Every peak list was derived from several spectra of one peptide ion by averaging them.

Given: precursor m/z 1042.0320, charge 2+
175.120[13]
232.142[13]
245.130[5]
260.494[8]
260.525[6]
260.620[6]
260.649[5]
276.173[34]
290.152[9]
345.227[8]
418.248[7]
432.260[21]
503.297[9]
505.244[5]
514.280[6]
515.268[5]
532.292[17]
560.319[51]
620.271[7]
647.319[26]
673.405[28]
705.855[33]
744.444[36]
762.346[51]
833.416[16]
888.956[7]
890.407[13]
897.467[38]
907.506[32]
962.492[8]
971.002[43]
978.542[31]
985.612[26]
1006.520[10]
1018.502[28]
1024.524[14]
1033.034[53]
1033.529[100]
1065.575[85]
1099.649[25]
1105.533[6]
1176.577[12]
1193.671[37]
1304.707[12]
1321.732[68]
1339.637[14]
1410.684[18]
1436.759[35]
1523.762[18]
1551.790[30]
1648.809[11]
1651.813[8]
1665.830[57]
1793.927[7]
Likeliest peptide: AAFKNDDQKSAYALGASLGR
How sure: firm
Molecular formula: C90H143N27O30; Organism: Escherichia coli; Stretches of unproven order: none
Peak identities:
ion	m/z
y1	175.120
y2	232.142
y3	345.227
y4	432.260
y5	503.297
y6	560.319
y7	673.405
y8	744.444
y9	907.506
y10	978.542
y11	1065.575
y12	1193.671
y13	1321.732
y14	1436.759
y15	1551.790
y16	1665.830
y16^2	833.416
y17	1793.927
y17^2	897.467
y18^2	971.002
y19^2	1006.520
b3	290.152
b4	418.248
b5	532.292
b6	647.319
b7	762.346
b8	890.407
b9	1018.502
b10	1105.533
b11	1176.577
b12	1339.637
b13	1410.684
b14	1523.762
b16	1651.813
y13-17	1304.707
y16-17	1648.809
y17-17^2	888.956
y18-17^2	962.492
b5-18	514.280
b5-17	515.268
precursor-18^2	1033.034
precursor-17^2	1033.529
FK internal	276.173
FKND internal	505.244

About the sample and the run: The material is from Escherichia coli. Precursor fragmentation: HCD.